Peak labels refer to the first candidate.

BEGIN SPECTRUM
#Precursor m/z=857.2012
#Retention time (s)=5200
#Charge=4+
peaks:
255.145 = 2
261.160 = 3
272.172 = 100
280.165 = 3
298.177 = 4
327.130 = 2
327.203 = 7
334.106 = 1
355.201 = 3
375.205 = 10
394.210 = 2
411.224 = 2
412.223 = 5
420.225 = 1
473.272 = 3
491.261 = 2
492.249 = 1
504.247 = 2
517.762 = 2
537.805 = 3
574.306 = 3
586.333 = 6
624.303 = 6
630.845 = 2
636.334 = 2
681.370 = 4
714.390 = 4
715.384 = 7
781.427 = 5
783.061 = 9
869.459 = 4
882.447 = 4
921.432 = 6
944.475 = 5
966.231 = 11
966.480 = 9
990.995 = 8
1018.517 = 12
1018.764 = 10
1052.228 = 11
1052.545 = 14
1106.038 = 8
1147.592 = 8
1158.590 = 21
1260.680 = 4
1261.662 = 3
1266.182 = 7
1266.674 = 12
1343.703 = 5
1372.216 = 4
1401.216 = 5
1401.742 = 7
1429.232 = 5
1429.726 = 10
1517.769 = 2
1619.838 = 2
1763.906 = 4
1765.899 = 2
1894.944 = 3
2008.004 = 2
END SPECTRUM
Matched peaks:
m/z 272.172: y2
m/z 715.384: y13 2+
m/z 1401.742: y26 2+
m/z 298.177: b3
m/z 355.201: b4
m/z 412.223: b5
m/z 624.303: b7
m/z 921.432: b10
m/z 1147.592: b12
m/z 1260.680: b13
m/z 1052.228: b31 3+
m/z 255.145: y2-NH3
m/z 280.165: b3-H2O
m/z 394.210: b5-H2O
m/z 491.261: b6-H2O
m/z 1517.769: b16-H2O
m/z 327.203: a4
m/z 327.130: internal GGPD
m/z 411.224: internal PAEL
m/z 492.249: internal PPEPA
m/z 681.370: internal PALRQD
Proposed peptides:
  SPLGGPDPAELLLMGSYLGKPGPPEPALRQDPR (0.90)
PTMs: none
Elemental formula: C153H245N41O46S
Calculated mass: 3424.7813 Da
Explained intensity: 45%
Bond coverage: 9 of 32
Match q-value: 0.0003
Protein match: Nuclear envelope pore membrane protein POM 121 (Pom121, Q8K3Z9)
Neutral mass: 3424.776 Da

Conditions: The sample was prepared from Mus musculus. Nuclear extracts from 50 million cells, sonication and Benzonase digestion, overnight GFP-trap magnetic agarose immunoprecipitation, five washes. Sample conditions: material: nuclear extract; extract: GFP-trap immunoprecipitate. Digestion of the proteins employed trypsin. Fragmentation: HCD; instrument: Q Exactive HF-X.